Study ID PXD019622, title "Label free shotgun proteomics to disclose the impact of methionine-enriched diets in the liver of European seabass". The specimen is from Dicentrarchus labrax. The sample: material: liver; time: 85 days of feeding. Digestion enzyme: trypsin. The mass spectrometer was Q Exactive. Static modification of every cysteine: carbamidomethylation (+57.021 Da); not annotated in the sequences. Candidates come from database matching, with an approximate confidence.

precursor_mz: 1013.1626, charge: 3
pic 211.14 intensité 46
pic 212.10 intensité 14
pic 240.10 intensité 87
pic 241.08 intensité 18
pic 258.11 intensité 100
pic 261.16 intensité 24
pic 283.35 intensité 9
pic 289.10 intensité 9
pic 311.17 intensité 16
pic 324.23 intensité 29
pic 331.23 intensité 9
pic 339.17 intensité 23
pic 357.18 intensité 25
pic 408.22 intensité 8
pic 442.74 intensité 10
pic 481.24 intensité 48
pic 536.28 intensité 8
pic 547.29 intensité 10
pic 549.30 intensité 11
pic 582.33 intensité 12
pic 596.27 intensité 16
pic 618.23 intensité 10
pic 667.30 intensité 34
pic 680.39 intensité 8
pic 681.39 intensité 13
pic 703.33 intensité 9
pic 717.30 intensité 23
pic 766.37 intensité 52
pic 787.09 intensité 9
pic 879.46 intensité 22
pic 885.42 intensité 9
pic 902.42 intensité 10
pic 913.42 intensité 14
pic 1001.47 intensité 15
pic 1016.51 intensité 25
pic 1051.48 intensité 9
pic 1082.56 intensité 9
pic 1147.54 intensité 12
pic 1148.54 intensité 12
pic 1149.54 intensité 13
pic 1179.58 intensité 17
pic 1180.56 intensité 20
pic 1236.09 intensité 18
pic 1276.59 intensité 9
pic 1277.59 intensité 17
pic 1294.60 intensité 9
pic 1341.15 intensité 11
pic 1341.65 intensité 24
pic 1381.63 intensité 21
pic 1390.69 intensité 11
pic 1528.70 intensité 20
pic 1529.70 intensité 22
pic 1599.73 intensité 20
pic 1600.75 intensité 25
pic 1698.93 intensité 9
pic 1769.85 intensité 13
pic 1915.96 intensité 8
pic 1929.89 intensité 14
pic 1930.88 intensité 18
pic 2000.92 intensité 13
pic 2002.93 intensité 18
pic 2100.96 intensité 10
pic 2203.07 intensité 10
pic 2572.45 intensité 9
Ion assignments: 261.16 (y3 +GGK), 481.24 (y5 +GY), 596.27 (y6 +D), 667.30 (y7 +A), 766.37 (y8 +V), 879.46 (y9 +I), 1016.51 (y10 +H), 1179.58 (y11 +Y), 1294.60 (y12 +D), 1381.63 (y13 +S), 1528.70 (y14 +F), 1599.73 (y15 +A), 1769.85 (y17 +GL), 885.42 (y17^2), 1929.89 (y18 +C), 2000.92 (y19 +A), 1236.09 (y24^2), 1341.15 (y26^2 +PI), 1390.69 (y27^2 +V), 258.11 (b2 +EQ), 357.18 (b3 +V), 680.39 (b6 +PIL), 1276.59 (y12-H2O), 240.10 (b2-H2O), 241.08 (b2-NH3), 339.17 (b3-H2O), 549.30 (b5-H2O), 211.14 (internal PI), 289.10 (internal ACG), 324.23 (internal PIL), 582.33 (internal PILGSN), 1341.65 (y26^2+i), 1529.70 (y14+i), 1600.75 (y15+i), 1930.88 (y18+i)
Match: EQVPILGSNVACGLAFSDYHIVADGYGGK
Match probability: 99%
Also possible: none close
PTMs: only the fixed ones
Monoisotopic mass: 3036.4651 Da
Intensity explained: 71%
Backbone bonds with an ion: 19 of 28
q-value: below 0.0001